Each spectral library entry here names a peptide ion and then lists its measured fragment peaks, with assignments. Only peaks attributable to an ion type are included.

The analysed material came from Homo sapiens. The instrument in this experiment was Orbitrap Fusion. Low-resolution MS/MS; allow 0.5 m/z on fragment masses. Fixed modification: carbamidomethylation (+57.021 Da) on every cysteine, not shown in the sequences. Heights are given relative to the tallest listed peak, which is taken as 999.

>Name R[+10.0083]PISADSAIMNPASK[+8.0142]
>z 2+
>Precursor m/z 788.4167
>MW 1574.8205
#mass/charge,Int.,Annotation
137.11,296,y1-H2O
155.07,131,y1
224.12,149,y2-H2O
242.15,537,y2
410.24,810,y4
411.24,158,y4 iso1
461.30,141,b9²⁺
524.22,141,y5
650.36,315,b6
737.33,999,b7
779.60,336,precursor-H2O²⁺
808.41,338,b8
809.40,179,b8 iso1
893.49,191,a9
921.51,560,b9
922.49,279,b9 iso1
1024.54,168,a10 or y10-NH3
1052.49,456,b10
1053.49,322,b10 iso1
1138.54,309,a11
1148.55,130,b11-H2O
1166.54,810,b11
1167.50,739,b11 iso1
1334.61,150,b13
1335.59,135,b13 iso1
Assignment confidence: very strong, 99%

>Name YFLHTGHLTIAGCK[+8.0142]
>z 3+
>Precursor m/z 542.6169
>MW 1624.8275
#mass/charge,Int.,Annotation
136.05,999,Y immonium
155.18,162,y1
283.17,463,a2
311.16,180,b2
315.11,155,y2
372.15,271,y3
443.25,368,y4
533.32,94,y10²⁺ or a4
556.34,190,y5
601.87,181,y11²⁺
657.37,294,y6
658.28,146,y6 iso1
770.46,153,y7
1065.51,100,y10
Assignment confidence: very strong, 99%

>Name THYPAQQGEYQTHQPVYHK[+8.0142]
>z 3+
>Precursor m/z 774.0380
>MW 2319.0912
#mass/charge,Int.,Annotation
211.10,63,a2
222.06,131,b2-NH3
239.08,999,b2
274.17,124,y2-H2O
292.20,172,y2
384.15,83,b3-H2O
402.18,631,b3
403.14,146,b3 iso1
455.24,132,y3
651.37,302,y5
762.36,135,y6-NH3 or b13-H2O²⁺
867.12,65,y14-H2O²⁺
911.61,82,y15²⁺
916.48,74,y7
960.15,358,y16²⁺
1017.49,101,y8
1041.65,171,y17²⁺
1308.60,77,y10
1494.65,83,y12
Assignment confidence: very strong, 99%

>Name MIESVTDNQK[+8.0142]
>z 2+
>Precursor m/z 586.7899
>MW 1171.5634
#mass/charge,Int.,Annotation
137.07,46,y1-H2O
155.07,102,y1
217.13,999,a2
245.12,133,b2
266.10,122,y2-NH3
298.18,40,y5-H2O²⁺
374.09,48,b3
380.13,52,y3-NH3
397.19,122,y3
512.19,89,y4
613.30,208,y5
614.23,65,y5 iso1
712.39,78,y6
799.38,214,y7
800.34,72,y7 iso1
910.40,105,y8-H2O
928.43,289,y8
929.43,98,y8 iso1
Assignment confidence: very strong, 99%

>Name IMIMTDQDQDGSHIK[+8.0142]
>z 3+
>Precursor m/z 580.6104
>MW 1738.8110
#mass/charge,Int.,Annotation
155.09,118,y1
217.12,999,a2
245.14,400,b2
268.16,73,y2
405.26,90,y3
549.31,169,y5
626.42,72,y11²⁺
664.42,150,y6
775.36,93,y7-NH3
907.40,190,y8
908.45,73,y8 iso1
1018.49,106,y9-NH3
1035.42,66,y9
1150.50,153,y10
1151.53,67,y10 iso1
1251.60,180,y11
1252.53,83,y11 iso1
1382.56,73,y12
Assignment confidence: very strong, 99%